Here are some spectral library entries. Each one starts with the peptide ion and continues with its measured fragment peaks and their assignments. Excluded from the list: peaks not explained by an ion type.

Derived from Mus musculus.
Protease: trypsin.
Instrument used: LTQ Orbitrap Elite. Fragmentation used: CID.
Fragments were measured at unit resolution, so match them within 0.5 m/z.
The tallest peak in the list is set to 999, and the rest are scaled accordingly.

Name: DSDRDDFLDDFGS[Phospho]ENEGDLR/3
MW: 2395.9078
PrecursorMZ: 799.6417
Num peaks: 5
288.11 20 y2
671.29 24 b11²⁺
687.30 35 b6-NH3
761.43 148 y19³⁺
767.08 999 p-H3PO4³⁺
Posterior probability: 99%